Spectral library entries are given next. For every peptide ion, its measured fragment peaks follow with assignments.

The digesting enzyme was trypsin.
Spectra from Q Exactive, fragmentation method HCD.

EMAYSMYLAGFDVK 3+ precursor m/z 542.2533
119.049 6
120.081 50 imm F
129.066 3 internal AG
129.102 23 y1-H2O
130.065 7
130.086 15 y1-NH3
136.076 100 imm Y
143.118 7
147.113 24 y1
157.133 5 internal LA-CO
159.091 9
159.113 4
167.081 13
169.134 4
175.119 15
177.102 11 internal GF-CO
183.113 3
185.092 6
185.128 5 internal LA
185.165 4
186.124 3
187.108 7
187.144 4
197.128 4
199.180 3
201.123 8
205.097 7 internal GF
207.113 6 internal AY-CO
215.139 2
219.079 2 internal SM
228.134 3
228.170 2 y2-H2O
233.094 7 a2
233.164 5
235.108 5 internal AY
246.181 25 y2
249.159 6
260.197 5
261.090 4 b2
263.103 7 internal FD
276.134 2 internal AGF
304.129 5 a3
314.116 2 b3-H2O
320.124 16 internal GFD
330.112 3
332.127 5 b3
361.208 6 y3
364.133 2
391.160 15 internal AGFD
391.198 3
462.235 6
477.180 3 b4-H2O
504.244 5
508.275 2 y4
532.188 6
546.201 8
564.211 8 b5-H2O
565.298 24 y5
636.336 32 y6
677.240 2
695.253 5 b6-H2O
713.262 5 b6
749.419 11 y7
912.482 3 y8
Estimated confidence: 99%

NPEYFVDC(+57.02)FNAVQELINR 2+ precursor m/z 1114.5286
158.092 12 y1-NH3
159.077 6
159.092 13
167.082 6
173.128 6
175.119 31 y1
184.108 7 a2
185.165 6
187.144 6
195.076 61 b2-NH3
197.128 14
199.071 6
199.107 17 internal PE-CO
201.123 6
211.144 14
212.103 100 b2
213.087 6
215.139 7
217.082 14
226.118 12
227.102 45 internal PE
228.134 6 internal VQ
244.093 7
258.108 6 internal QE
272.135 6 y2-NH3
282.108 14
283.143 6 internal YF-CO
289.162 24 y2
293.113 7 internal EY
306.108 22
307.092 7
311.139 8 internal YF
323.134 26 b3-H2O
324.118 38 b3-NH3
339.203 7
341.145 78 b3
362.171 7 internal FVD
390.165 27 internal PEY
400.149 6
402.246 16 y3
459.188 7
476.214 13 a4
487.182 28 b4-NH3
504.208 26 b4
515.329 27 y4
537.233 6 internal PEYF
623.282 14 a5
634.250 18 b5-NH3
644.372 15 y5
651.278 15 b5
772.429 24 y6
871.499 16 y7
942.539 18 y8
1045.569 12
1056.580 21 y9
1096.533 6
1203.647 17 y10
1363.677 29 y11
1478.706 56 y12
1577.775 40 y13
1724.841 20 y14
1725.842 27 y14 isotope
1887.916 13 y15
1888.916 21 y15 isotope
Estimated confidence: 99%